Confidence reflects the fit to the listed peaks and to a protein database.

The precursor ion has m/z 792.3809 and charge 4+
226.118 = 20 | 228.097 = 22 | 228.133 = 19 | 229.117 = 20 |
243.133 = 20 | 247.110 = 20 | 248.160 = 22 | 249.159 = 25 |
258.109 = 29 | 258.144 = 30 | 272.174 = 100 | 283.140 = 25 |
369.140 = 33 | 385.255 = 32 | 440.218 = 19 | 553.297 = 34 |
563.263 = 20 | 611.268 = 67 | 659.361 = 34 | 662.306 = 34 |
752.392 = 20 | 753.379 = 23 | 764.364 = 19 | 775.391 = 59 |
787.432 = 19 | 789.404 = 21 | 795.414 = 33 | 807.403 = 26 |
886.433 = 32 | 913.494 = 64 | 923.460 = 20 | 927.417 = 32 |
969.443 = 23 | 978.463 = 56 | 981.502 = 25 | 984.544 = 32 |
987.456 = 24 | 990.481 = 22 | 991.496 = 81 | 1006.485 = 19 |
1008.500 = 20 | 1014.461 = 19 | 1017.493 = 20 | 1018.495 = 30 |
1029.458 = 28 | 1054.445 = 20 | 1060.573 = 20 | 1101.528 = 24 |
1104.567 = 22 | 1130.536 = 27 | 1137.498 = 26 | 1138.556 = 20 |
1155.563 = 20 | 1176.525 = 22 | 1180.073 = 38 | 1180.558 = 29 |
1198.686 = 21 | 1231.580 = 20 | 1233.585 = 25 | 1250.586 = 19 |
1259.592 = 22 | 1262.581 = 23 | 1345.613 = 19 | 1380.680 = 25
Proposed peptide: IATTSGLYGTN[+0.9840]LMEHTEIDHWLEFSATK
ID confidence: 0.70
Could also be: IATTSGLYGTNLMEHTEIDHWLEFSATK picked at isotope +1, 0.05
Observed mass: 3165.494 Da
Ions assigned under the best match: y2 = 248.160 | y5 = 553.297 | b8-18 = 789.404 | y7 = 795.414 | y24(3+) = 927.417 | y16-18(2+) = 978.463 | y8 = 981.502 | y16(2+) = 987.456 | y27(3+) = 1018.495 | y18(2+) = 1101.528 | y20(2+) = 1180.558 | y10 = 1233.585

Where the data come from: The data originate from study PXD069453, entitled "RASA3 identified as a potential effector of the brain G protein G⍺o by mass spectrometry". The biological source of the sample is Mus musculus. Recorded for this sample: material: whole brain lysate immunoprecipitate; treatment: anti-Gαo IP, GDP; dose: 100 µM nucleotide; extract: gel plug in-gel tryptic digest. Digest: trypsin. Instrument and fragmentation method: Q Exactive Plus, HCD.